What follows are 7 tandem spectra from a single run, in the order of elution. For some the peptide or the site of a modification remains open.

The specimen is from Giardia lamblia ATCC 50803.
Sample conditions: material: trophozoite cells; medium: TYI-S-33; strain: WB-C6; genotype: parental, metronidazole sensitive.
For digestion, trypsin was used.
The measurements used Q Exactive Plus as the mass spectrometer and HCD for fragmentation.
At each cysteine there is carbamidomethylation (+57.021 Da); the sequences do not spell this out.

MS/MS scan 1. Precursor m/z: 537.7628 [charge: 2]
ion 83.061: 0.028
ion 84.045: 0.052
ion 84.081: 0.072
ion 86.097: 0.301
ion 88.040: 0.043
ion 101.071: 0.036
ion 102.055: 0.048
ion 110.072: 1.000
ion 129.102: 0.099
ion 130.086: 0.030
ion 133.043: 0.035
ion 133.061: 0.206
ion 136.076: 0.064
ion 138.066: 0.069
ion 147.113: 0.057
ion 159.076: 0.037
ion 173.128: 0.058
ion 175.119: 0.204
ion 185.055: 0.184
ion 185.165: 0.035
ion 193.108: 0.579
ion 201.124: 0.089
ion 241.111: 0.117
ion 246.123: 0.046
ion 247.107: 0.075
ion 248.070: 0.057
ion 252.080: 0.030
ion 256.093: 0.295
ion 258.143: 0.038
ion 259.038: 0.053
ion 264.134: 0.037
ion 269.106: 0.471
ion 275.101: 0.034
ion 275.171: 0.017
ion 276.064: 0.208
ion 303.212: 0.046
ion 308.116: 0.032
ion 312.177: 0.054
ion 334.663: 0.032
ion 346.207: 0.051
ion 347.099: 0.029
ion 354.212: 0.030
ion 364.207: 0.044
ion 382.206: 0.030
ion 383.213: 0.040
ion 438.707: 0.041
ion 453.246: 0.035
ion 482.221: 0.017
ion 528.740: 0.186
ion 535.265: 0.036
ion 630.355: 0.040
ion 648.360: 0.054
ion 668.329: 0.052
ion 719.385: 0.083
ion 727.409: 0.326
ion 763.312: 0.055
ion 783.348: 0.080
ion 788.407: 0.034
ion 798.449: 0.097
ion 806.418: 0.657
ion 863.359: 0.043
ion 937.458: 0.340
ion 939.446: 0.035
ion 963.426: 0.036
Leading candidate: HMSAICTVR
Est. probability: 99%
Modifications: only the fixed ones | Backbone bonds with an ion: 5 of 8 | Organism: Giardia intestinalis
Assignments:
* 175.119 = y1
* 535.265 = y4
* 719.385 = y6
* 806.418 = y7
* 937.458 = y8
* 269.106 = b2
* 788.407 = y7-H2O
* 241.111 = a2
* 159.076 = internal-SA
* 173.128 = internal-TV-CO
* 201.124 = internal-TV
* 86.097 = imm L/I
* 110.072 = imm H
* 133.043 = imm C(cam)

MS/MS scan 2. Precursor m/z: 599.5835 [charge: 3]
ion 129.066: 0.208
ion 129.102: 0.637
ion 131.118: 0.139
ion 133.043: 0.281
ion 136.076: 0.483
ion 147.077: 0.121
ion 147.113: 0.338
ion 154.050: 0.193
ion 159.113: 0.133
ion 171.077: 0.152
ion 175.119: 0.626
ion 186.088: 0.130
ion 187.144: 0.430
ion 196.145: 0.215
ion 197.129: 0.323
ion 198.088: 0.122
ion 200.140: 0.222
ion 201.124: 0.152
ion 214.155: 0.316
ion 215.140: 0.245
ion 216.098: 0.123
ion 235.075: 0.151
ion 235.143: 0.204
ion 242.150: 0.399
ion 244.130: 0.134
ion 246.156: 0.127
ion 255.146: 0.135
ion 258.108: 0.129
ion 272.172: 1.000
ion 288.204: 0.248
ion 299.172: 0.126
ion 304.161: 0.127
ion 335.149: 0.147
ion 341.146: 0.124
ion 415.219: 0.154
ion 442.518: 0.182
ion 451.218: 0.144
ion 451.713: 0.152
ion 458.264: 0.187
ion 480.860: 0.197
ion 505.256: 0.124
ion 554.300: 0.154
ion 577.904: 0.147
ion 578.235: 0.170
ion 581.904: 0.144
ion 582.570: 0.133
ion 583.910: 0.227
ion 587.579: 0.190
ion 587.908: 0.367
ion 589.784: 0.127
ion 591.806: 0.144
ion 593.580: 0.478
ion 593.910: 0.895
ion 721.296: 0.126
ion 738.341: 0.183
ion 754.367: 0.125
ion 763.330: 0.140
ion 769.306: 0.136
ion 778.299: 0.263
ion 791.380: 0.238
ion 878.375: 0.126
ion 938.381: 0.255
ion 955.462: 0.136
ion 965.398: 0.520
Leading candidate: QIDDANSSASSEHELR, carrying a calcium ion in place of two protons (+37.947 Da) at an undetermined site
Est. probability: 40%
Assignments:
* 175.119 = y1
* 288.204 = y2
* 554.300 = y4
* 721.296 = y5
* 480.860 = y13^3
* 778.299 = y14^2
* 242.150 = b2
* 214.155 = a2
* 593.580 = precursor-H2O^3
* 593.910 = precursor-NH3^3

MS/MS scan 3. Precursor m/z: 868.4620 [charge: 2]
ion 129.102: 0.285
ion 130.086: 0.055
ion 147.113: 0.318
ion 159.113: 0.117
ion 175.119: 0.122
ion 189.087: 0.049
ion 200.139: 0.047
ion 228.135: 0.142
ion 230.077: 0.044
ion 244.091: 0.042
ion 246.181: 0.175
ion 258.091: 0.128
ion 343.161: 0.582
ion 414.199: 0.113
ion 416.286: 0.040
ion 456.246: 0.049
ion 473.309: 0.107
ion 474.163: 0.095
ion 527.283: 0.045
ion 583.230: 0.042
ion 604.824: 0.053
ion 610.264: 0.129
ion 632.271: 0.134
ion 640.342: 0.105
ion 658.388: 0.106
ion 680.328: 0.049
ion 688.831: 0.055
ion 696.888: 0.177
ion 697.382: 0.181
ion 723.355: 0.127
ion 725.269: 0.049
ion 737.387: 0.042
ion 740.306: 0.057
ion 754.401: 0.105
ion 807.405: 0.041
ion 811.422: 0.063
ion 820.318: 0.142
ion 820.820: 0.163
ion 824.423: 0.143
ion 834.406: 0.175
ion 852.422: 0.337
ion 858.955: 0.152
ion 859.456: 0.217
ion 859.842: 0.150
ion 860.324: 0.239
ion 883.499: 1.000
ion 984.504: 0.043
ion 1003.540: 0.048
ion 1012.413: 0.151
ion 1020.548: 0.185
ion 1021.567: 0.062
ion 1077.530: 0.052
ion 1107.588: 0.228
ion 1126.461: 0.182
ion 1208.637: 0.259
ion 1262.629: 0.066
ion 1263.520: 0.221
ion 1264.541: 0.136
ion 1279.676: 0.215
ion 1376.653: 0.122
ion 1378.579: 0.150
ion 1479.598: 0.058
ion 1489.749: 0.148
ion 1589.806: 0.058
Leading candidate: LNDLATSHPQGQGGLVK isolated at M+1
Est. probability: 99%
Modifications: none | Backbone bonds with an ion: 13 of 16 | Organism: Giardia intestinalis
Assignments:
* 147.113 = y1
* 246.181 = y2
* 416.286 = y4
* 473.309 = y5
* 658.388 = y7
* 883.499 = y9
* 1107.588 = y11
* 1208.637 = y12
* 604.824 = y12^2
* 1279.676 = y13
* 640.342 = y13^2
* 696.888 = y14^2
* 754.401 = y15^2
* 811.422 = y16^2
* 228.135 = b2
* 343.161 = b3
* 456.246 = b4
* 527.283 = b5
* 852.422 = b8
* 1077.530 = b10
* 1376.653 = b14
* 688.831 = b14^2
* 1489.749 = b15
* 129.102 = y1-H2O
* 130.086 = y1-NH3
* 1003.540 = y10-NH3
* 834.406 = b8-H2O
* 200.139 = a2
* 824.423 = a8
* 858.955 = precursor-H2O^2
* 859.456 = precursor-NH3^2
* 189.087 = internal-TS
* 230.077 = internal-ND
* 414.199 = internal-NDLA

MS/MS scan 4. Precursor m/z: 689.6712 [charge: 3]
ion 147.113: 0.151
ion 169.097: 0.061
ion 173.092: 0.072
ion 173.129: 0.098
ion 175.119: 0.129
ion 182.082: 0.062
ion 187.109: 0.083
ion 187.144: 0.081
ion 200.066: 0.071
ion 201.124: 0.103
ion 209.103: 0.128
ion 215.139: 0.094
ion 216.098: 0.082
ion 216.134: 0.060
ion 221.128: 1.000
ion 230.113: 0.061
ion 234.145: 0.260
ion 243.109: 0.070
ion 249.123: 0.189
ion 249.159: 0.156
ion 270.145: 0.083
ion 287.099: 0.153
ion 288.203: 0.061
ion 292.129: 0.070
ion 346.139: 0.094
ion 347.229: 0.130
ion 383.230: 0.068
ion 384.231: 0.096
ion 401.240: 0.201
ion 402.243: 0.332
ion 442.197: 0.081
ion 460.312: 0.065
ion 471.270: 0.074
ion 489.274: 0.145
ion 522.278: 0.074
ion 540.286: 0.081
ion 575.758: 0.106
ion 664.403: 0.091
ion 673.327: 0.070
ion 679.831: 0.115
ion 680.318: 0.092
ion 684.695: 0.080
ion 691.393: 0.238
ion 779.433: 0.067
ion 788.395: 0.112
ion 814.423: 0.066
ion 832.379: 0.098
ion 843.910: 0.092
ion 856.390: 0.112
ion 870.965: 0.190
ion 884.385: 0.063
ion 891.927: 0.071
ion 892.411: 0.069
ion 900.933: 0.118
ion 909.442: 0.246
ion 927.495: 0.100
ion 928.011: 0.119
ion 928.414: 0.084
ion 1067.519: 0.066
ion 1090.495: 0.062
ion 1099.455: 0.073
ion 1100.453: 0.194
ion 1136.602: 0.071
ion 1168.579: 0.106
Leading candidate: TFNQNSTHTQQDGFIISK isolated at M+1
Est. probability: 99%
Modifications: none | Backbone bonds with an ion: 9 of 17 | Organism: Giardia intestinalis
Assignments:
* 147.113 = y1
* 234.145 = y2
* 347.229 = y3
* 460.312 = y4
* 664.403 = y6
* 779.433 = y7
* 1136.602 = y10
* 788.395 = y14^2
* 909.442 = y16^2
* 249.123 = b2
* 216.134 = y2-H2O
* 843.910 = y15-NH3^2
* 900.933 = y16-NH3^2
* 346.139 = b3-NH3
* 221.128 = a2

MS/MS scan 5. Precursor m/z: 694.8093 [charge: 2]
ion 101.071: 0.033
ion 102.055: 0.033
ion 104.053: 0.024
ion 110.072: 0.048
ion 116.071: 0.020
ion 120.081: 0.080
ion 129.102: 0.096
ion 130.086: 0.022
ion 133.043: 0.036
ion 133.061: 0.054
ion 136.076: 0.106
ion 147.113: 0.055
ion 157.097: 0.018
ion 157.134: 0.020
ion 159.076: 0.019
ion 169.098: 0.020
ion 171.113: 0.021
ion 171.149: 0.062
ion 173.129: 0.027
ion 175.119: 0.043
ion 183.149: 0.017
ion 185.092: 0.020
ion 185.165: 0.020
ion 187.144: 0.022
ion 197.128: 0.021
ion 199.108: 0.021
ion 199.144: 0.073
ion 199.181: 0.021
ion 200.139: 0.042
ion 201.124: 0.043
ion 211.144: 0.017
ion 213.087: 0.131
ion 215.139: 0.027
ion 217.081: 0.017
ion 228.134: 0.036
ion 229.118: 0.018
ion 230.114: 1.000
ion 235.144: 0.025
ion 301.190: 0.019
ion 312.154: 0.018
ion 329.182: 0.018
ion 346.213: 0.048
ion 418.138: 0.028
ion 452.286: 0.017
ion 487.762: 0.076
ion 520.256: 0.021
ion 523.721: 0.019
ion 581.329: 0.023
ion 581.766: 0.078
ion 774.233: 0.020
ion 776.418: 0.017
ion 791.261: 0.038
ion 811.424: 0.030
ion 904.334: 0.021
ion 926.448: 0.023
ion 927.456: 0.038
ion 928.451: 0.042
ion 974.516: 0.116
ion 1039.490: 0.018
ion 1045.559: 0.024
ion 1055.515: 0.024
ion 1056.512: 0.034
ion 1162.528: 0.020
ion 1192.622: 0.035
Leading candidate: CAADSDNGIVGVPN
Est. probability: 90%
Modifications: only the fixed ones | Backbone bonds with an ion: 5 of 13
Assignments:
* 133.061 = y1
* 230.114 = y2
* 329.182 = y3
* 418.138 = b4
* 791.261 = b8
* 213.087 = y2-NH3
* 312.154 = y3-NH3
* 581.329 = y6-NH3
* 774.233 = b8-NH3
* 133.043 = a1
* 129.102 = internal-VG-CO
* 157.097 = internal-VG
* 171.113 = internal-GI
* 197.128 = internal-VP

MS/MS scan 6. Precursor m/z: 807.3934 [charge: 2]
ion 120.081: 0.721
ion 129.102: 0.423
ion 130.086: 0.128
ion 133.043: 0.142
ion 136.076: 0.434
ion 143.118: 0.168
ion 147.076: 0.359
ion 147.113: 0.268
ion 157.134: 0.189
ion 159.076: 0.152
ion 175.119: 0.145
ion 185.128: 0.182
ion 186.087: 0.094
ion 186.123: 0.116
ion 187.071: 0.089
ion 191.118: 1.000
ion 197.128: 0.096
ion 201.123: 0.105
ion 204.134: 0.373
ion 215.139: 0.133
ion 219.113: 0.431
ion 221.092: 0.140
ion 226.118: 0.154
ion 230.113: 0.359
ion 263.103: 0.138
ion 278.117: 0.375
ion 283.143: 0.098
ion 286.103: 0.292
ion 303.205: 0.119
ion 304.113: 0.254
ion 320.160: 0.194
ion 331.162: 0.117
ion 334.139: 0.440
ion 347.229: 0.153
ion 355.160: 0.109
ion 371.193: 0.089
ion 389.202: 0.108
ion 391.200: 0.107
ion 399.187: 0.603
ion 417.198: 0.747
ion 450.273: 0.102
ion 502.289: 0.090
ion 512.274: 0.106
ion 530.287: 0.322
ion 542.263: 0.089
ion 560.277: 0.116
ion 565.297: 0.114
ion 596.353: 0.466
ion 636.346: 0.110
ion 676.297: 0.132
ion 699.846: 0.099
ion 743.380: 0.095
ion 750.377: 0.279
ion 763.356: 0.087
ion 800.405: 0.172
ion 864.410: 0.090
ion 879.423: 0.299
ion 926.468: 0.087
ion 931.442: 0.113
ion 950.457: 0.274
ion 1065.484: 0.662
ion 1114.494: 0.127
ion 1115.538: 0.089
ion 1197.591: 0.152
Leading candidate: DVPQELMGPTNQQR isolated at M+1
Est. probability: 75%
Assignments:
* 175.119 = y1
* 743.380 = y6
* 800.405 = y7
* 931.442 = y8
* 699.846 = y12^2

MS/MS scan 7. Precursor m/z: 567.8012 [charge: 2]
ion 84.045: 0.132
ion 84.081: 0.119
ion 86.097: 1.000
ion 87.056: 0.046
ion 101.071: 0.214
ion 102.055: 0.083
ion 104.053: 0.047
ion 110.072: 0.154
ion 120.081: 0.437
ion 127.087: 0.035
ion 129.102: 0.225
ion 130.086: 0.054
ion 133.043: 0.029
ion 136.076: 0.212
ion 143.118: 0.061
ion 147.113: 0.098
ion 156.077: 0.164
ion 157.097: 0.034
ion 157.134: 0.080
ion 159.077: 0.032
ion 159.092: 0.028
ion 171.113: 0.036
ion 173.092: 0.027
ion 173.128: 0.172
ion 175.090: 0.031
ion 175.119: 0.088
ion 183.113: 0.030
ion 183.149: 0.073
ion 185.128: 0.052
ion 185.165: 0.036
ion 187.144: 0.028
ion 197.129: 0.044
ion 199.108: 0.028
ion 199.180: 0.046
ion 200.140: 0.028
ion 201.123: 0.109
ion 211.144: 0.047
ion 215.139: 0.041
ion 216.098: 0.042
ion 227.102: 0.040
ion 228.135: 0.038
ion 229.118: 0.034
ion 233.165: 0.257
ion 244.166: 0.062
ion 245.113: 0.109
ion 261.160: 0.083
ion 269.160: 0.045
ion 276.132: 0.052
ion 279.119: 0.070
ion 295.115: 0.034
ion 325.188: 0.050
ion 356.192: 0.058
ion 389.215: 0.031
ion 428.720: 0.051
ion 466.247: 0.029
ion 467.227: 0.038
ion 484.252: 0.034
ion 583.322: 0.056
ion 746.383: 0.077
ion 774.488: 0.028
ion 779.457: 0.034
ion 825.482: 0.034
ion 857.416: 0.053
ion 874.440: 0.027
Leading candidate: LFQYVQSLH
Est. probability: 99%
Modifications: none | Backbone bonds with an ion: 7 of 8 | Organism: Giardia intestinalis
Assignments:
* 156.077 = y1
* 269.160 = y2
* 356.192 = y3
* 484.252 = y4
* 583.322 = y5
* 746.383 = y6
* 874.440 = y7
* 261.160 = b2
* 389.215 = b3
* 467.227 = y4-NH3
* 857.416 = y7-NH3
* 428.720 = y7-H2O^2
* 233.165 = a2
* 173.128 = internal-SL-CO
* 183.113 = internal-SL-H2O
* 200.140 = internal-VQ-CO
* 201.123 = internal-SL
* 216.098 = internal-QS
* 228.135 = internal-VQ
* 276.132 = internal-FQ
* 84.045 = imm Q-NH3
* 86.097 = imm L/I
* 101.071 = imm Q
* 110.072 = imm H
* 120.081 = imm F
* 136.076 = imm Y